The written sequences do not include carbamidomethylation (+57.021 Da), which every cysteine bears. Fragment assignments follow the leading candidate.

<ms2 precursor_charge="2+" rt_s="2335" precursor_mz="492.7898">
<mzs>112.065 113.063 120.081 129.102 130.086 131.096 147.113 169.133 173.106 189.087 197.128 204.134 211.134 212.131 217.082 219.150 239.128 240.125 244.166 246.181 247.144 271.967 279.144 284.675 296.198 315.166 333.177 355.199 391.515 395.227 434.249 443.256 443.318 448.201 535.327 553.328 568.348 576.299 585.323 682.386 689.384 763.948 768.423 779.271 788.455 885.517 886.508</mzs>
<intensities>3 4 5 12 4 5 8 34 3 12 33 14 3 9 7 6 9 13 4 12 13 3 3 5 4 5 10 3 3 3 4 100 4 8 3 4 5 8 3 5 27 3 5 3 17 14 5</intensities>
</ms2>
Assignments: y1 +K (147.113); y2 +G (204.134); y3 +E (333.177); y4 +D (448.201); y5 +K (576.299); y6 +I (689.384); y7 +V (788.455); y8²⁺ +P (443.256); b2 +VP (197.128); b3 +V (296.198); y1-H2O (129.102); y1-NH3 (130.086); y3-H2O (315.166); y8-H2O²⁺ (434.249); a2 (169.133)
Top hit: VPVIKDEGK (confidence 99%)
Mods: none
Error: -0.1 ppm
Share of listed intensity explained: 61%
Protein match: DHAR class glutathione S-transferase (DHAR1, K9Y386)
Location: 129-137
Taxon: Physcomitrium patens
Precursor neutral mass: 983.565 Da
Order taken from the database: none

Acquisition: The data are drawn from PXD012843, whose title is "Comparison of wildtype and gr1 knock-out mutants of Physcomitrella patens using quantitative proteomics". Taxonomy: Physcomitrium patens. The sample: material: protonema; treatment: high light; time: 1 h; mixed genotypes: wild type background (plastid roGFP2 sensor line) and gr1 knockout. Digestion was done with trypsin. MS/MS on Q Exactive, fragmentation by HCD.